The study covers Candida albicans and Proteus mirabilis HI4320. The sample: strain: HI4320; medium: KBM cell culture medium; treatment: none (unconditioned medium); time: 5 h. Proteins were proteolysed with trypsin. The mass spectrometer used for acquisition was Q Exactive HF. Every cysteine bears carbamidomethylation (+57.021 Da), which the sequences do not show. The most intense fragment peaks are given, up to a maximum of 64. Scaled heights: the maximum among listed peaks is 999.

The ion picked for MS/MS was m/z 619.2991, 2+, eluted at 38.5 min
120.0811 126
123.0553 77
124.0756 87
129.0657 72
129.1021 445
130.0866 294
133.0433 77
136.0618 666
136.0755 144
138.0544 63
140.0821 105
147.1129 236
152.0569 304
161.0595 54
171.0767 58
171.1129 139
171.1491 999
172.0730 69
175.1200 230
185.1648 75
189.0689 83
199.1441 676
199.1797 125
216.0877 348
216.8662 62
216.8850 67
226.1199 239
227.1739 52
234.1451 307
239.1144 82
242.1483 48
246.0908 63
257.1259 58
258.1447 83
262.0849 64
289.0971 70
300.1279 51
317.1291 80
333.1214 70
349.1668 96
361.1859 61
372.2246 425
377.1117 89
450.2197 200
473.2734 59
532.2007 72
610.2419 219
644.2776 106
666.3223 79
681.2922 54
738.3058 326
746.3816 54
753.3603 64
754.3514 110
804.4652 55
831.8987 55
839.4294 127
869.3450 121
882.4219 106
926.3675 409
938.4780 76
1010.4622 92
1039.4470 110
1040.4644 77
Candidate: VVIGMGACTDSK
Probability: 99%
Modified residues: only the fixed ones; Precursor error: -0.5 ppm; Cleavages seen: 10 of 11; Protein match: Purine nucleoside phosphorylase DeoD-type (deoD, B4EWA1); Organism: Proteus mirabilis; Peptide ends: one end was not made by the enzyme
Interpreted peaks: y1-H2O 129.1021; y1-NH3 130.0866; imm(C(cam)) 133.0433; y1 147.1129; a2 171.1491; b2 199.1441; y2 234.1451; int. GMG 246.0908; int. GAC 289.0971; int. GMGA 317.1291; int. ACT 333.1214; y3 349.1668; int. CTD 377.1117; y4 450.2197; y5 610.2419; y6 681.2922; y7 738.3058; y8 869.3450; y9 926.3675; y10 1039.4470